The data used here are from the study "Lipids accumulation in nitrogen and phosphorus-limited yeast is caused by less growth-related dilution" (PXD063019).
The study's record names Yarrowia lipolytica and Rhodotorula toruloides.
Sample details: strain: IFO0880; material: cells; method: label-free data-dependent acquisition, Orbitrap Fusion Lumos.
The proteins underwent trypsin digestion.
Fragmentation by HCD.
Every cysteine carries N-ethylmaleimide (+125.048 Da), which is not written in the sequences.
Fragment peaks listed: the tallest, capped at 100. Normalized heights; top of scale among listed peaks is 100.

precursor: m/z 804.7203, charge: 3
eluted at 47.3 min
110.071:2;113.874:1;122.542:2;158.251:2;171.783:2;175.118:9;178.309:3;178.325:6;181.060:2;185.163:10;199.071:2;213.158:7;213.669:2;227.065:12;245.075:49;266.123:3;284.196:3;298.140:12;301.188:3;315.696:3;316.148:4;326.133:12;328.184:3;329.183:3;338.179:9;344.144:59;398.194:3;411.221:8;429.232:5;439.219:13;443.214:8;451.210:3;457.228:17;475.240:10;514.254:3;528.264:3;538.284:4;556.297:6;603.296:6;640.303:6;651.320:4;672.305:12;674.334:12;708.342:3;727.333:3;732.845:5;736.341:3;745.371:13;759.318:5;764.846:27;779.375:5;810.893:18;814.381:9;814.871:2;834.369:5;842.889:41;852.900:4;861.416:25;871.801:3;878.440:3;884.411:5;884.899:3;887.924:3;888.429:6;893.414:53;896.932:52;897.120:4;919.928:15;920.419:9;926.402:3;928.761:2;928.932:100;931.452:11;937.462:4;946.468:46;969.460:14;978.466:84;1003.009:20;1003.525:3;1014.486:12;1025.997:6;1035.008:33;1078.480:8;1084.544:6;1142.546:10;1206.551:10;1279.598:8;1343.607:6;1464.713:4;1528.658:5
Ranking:
1. EDVIVATGVGQHQM[Oxidation]WAAQHYR - secure
Modified residues: oxidation on M14; Monoisotopic mass: 2411.1441 Da; Backbone bonds with an ion: 19 of 20; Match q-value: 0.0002; Neutral mass: 2411.139 Da
Annotated peaks:
175.118: y1+
338.179: y2+
475.240: y3+
603.296: y4+
674.334: y5+
745.371: y6+
931.452: y7+
1078.480: y8+
1206.551: y9+
1343.607: y10+
672.305: y10++
736.341: y11++
764.846: y12++
814.381: y13++
842.889: y14++
893.414: y15++
928.932: y16++
978.466: y17++
1035.008: y18++
1084.544: y19++
245.075: b2+
344.144: b3+
457.228: b4+
556.297: b5+
969.460: b18++
1014.486: y8-CH4SO+
1142.546: y9-CH4SO+
1279.598: y10-CH4SO+
640.303: y10-CH4SO++
810.893: y14-CH4SO++
834.369: y14-NH3++
861.416: y15-CH4SO++
884.411: y15-H2O++
884.899: y15-NH3++
896.932: y16-CH4SO++
919.928: y16-H2O++
920.419: y16-NH3++
946.468: y17-CH4SO++
1003.009: y18-CH4SO++
1025.997: y18-H2O++
227.065: b2-H2O+
326.133: b3-H2O+
439.219: b4-H2O+
538.284: b5-H2O+
732.845: b14-NH3++
316.148: a3+
429.232: a4+
185.163: VI-CO internal
213.158: VI internal
266.123: QH internal
284.196: IVA internal
328.184: DVI internal
329.183: VATG internal
110.071: imm. H